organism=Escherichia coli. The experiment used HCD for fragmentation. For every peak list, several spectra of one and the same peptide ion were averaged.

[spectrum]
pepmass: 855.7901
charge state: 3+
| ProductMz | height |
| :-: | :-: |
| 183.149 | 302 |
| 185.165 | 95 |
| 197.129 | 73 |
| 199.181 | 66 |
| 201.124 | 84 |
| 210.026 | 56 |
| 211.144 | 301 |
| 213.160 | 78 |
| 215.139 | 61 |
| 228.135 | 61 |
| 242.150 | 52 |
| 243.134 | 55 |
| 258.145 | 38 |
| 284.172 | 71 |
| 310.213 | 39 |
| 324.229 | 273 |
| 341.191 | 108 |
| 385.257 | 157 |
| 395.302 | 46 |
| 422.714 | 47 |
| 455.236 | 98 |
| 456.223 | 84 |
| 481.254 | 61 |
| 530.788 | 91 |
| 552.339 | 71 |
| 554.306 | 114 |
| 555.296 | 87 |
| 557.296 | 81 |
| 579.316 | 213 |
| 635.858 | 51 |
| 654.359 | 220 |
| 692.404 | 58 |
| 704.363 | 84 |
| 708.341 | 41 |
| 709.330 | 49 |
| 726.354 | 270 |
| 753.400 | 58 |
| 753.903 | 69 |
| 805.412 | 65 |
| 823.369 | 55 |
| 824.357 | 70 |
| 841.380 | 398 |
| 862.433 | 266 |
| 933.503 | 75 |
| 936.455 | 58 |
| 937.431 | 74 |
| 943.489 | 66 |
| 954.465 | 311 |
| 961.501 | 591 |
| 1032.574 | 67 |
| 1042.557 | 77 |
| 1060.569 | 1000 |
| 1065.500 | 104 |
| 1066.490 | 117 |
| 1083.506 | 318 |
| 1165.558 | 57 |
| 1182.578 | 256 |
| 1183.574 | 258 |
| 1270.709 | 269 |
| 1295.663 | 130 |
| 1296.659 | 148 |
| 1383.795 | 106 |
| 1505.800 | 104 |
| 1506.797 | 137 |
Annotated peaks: 284.17 (y2 +HK) | 341.19 (y3 +G) | 455.24 (y4 +N) | 554.31 (y5 +V) | 726.35 (y7 +GD) | 841.38 (y8 +D) | 954.47 (y9 +L) | 1083.51 (y10 +E) | 1182.58 (y11 +V) | 1295.66 (y12 +L) | 1505.80 (y14 +PI) | 753.40 (y14(2+)) | 557.30 (b5) | 704.36 (b6 +F) | 805.41 (b7 +T) | 862.43 (b8 +G) | 961.50 (b9 +V) | 481.25 (b9(2+)) | 1060.57 (b10 +V) | 530.79 (b10(2+)) | 579.32 (b11(2+) +P) | 1270.71 (b12 +I) | 635.86 (b12(2+)) | 1383.80 (b13 +L) | 692.40 (b13(2+)) | 708.34 (y7-18) | 709.33 (y7-17) | 823.37 (y8-18) | 824.36 (y8-17) | 936.46 (y9-18) | 937.43 (y9-17) | 1065.50 (y10-18) | 1066.49 (y10-17) | 1165.56 (y11-17) | 422.71 (b8-18(2+)) | 943.49 (b9-18) | 1042.56 (b10-18) | 933.50 (a9) | 1032.57 (a10) | 183.15 (int PI-28) | 185.17 (int LV-28) | 197.13 (int VP) | 211.14 (int PI) | 213.16 (int LV) | 215.14 (int EL-28) | 243.13 (int EL) | 258.15 (int TGV) | 310.21 (int VPI) | 324.23 (int PIL) | 552.34 (int PILVE) | 753.90 (y14(2+) isotope) | 1183.57 (y11 isotope) | 1296.66 (y12 isotope) | 1506.80 (y14 isotope)
Match: KGEELFTGVVPILVELDGDVNGHK
Match confidence: 99%
Explained intensity: 90%
Bond coverage: 17 of 23